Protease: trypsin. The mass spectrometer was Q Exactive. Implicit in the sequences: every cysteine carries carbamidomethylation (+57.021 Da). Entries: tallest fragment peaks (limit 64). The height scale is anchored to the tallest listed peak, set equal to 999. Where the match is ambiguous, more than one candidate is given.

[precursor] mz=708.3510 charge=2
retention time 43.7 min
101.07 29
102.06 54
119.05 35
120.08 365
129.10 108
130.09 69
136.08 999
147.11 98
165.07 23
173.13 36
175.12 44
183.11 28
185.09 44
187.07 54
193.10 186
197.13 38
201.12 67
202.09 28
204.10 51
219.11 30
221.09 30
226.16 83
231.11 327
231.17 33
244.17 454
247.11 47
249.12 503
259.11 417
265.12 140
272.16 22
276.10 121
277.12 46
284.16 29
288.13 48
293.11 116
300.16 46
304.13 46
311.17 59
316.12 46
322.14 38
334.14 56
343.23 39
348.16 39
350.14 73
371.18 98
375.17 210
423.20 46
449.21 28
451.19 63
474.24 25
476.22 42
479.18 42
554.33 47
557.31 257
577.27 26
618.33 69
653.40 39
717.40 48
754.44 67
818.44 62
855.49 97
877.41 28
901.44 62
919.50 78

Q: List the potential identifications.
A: {"EFGYTTVM(+15.99)QVPK": "99%"}

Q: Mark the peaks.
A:
ion	m/z
Imm-Q	101.07
a1	102.06
Imm-F	120.08
y1-H2O	129.10
y1-NH3	130.09
Imm-Y	136.08
y1	147.11
internal-TV-CO	173.13
internal-TV-H2O	183.11
internal-GY-CO	193.10
internal-VP	197.13
internal-TV	201.12
internal-GY	221.09
y2-H2O	226.16
y2	244.17
internal-VM(+15.99)	247.11
a2	249.12
b2-H2O	259.11
internal-YT	265.12
internal-M(+15.99)Q	276.10
b2	277.12
internal-GYT-H2O	304.13
b3-H2O	316.12
internal-GYT	322.14
b3	334.14
y3	343.23
internal-TVM(+15.99)	348.16
internal-VM(+15.99)Q	375.17
internal-TTVM(+15.99)	449.21
internal-VM(+15.99)QV	474.24
internal-TVM(+15.99)Q	476.22
y5-CH4SO	554.33
y5	618.33
y6-CH4SO	653.40
y6	717.40
y7-CH4SO	754.44
y7	818.44
y8-CH4SO	855.49
y8	919.50

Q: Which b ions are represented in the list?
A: b2 and b3.

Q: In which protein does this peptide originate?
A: Large ribosomal subunit protein uL5 (rplE, A0AA87TFT1, Treponema medium), residues 23 to 34.

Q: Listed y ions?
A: y1, y2, y3, y5, y6, y7 and y8.

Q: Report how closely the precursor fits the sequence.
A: The theoretical value, m/z 708.3474, yields a relative error of +5.1 ppm.